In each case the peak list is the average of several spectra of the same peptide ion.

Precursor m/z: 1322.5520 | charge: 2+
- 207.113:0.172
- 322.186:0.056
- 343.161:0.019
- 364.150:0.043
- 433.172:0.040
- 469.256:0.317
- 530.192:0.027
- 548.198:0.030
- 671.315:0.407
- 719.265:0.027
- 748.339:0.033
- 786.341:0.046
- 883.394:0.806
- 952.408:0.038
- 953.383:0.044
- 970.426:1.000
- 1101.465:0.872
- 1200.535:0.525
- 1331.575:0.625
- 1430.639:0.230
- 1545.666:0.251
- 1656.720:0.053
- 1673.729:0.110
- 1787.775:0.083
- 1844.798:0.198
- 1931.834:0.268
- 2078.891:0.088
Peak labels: y2 +FR = 322.19, y3 +F = 469.26, y5 +SD = 671.32, y6 +D = 786.34, y7 +P = 883.39, y8 +S = 970.43, y9 +M = 1101.47, y10 +V = 1200.54, y11 +M = 1331.58, y12 +V = 1430.64, y13 +D = 1545.67, y14 +Q = 1673.73, y15 +N = 1787.78, y16 +G = 1844.80, y17 +S = 1931.83, y18 +F = 2078.89, b3 +AYE = 364.15, y8-H2O = 952.41, b5-H2O = 548.20, a2 = 207.11, int QDV = 343.16
Call: AYEN[+0.9840]SFSGNQDVMVMSPDSDFFR
Assignment confidence: 99%
Modifications: deamidation on N4
Formula: C114H162N28O41S2
Calculated mass: 2643.0894 Da
Share of listed intensity explained: 96%
Cleavages seen: 17 of 22
Source protein: Modulator of FtsH protease HflC (hflC, P0ABC3)
Position in protein: 302-324
Species: Escherichia coli

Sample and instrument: The specimen is from Escherichia coli. Fragmentation: HCD.